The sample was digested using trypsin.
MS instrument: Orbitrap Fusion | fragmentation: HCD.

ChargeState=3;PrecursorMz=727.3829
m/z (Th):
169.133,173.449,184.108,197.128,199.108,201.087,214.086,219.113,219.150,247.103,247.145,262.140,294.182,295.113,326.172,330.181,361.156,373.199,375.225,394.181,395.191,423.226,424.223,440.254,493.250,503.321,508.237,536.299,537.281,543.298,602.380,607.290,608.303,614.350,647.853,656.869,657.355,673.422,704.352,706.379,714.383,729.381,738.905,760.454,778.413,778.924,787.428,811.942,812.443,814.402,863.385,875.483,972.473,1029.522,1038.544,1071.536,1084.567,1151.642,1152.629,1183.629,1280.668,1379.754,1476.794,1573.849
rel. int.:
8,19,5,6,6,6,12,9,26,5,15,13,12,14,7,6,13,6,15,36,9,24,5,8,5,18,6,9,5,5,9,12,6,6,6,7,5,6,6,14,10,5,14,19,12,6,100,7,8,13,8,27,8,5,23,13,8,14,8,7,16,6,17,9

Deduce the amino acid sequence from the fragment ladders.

Precursor neutral mass is 2179.127 Da (m/z 727.3829, charge state 3+).

For the y series, read from the C-terminus and start from water plus a proton (19.018):
y2 262.140: +243.122 = tentatively D + K, or R + S, order unknown
y3 375.225: +113.085 = L/I
y4 503.321: +128.096 = K
y5 602.380: +99.059 = V
y6 673.422: +71.042 = A
y7 760.454: +87.032 = S
y8 875.483: +115.029 = D
y9 1038.544: +163.061 = Y
y10 1151.642: +113.098 = L/I
y11 1280.668: +129.026 = E
y12 1379.754: +99.086 = V
y13 1476.794: +97.040 = P
y14 1573.849: +97.055 = P
From the last y ion to the whole peptide (MH+): 606.29 = an unresolved gap

b-ion ladder, read starting at the N-terminus, from a single proton (1.007):
b2 247.145: +246.138 = tentatively F + V, order unknown
b3 394.181: +147.036 = M(+15.99)
b4 493.250: +99.069 = V
b5 607.290: +114.040 = N
b6 704.352: +97.062 = P
b? 1029.522: +325.170 = an unresolved gap

The steps fix [246.138 Da]M(ox)VNPPVELYDSAVKL[243.122 Da], where a mass stands for residues that they leave open. L is written for L/I.

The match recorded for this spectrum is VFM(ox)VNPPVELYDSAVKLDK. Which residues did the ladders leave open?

The gap of 246.138 is VF, calculated 246.137.
The gap of 243.122 is DK, calculated 243.122.
Calculated mass 2179.123 Da; observed 2179.127 Da.

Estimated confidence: 99%
Annotation:
* 169.133 = int. PV-CO
* 197.128 = int. PV
* 219.150 = a2
* 247.145 = b2
* 262.140 = y2
* 294.182 = int. PPV
* 295.113 = int. FM(ox)
* 326.172 = int. PVE
* 330.181 = b3-CH4SO
* 361.156 = int. M(ox)VN
* 375.225 = y3
* 394.181 = b3
* 423.226 = int. PPVE
* 493.250 = b4
* 503.321 = y4
* 602.380 = y5
* 607.290 = b5
* 673.422 = y6
* 704.352 = b6
* 738.905 = y13 2+
* 760.454 = y7
* 778.413 = y14-H2O 2+
* 778.924 = y14-NH3 2+
* 787.428 = y14 2+
* 875.483 = y8
* 1029.522 = b9
* 1038.544 = y9
* 1151.642 = y10
* 1280.668 = y11
* 1379.754 = y12
* 1476.794 = y13
* 1573.849 = y14